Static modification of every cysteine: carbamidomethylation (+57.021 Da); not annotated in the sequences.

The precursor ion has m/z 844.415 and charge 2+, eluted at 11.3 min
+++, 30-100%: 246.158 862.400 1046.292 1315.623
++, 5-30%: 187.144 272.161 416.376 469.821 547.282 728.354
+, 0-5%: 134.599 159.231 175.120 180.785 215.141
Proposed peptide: TLGTPNKNEADSVDAR
Probability correct: 0.90
PTMs: none
Elemental formula: C68H114N22O28
Share of listed intensity explained: 80%
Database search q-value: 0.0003
Precursor neutral mass: 1686.815 Da
Peak assignments:
y12: 1315.623
y8: 862.400
y2: 246.158
y14-H2O^2+: 728.354
y5: 547.282
b3: 272.161
a2: 187.144
b2: 215.141
y1: 175.120

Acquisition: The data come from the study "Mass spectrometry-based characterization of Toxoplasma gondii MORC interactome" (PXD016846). Species listed for the study: Toxoplasma gondii RH and Toxoplasma gondii PRU. The sample: genotype: HA-Flag-tagged MORC, ku80 knockout; material: parasite cell extract, affinity purified eluate gel band; treatment: anti-FLAG pull-down of MORC. Digestion was done with trypsin.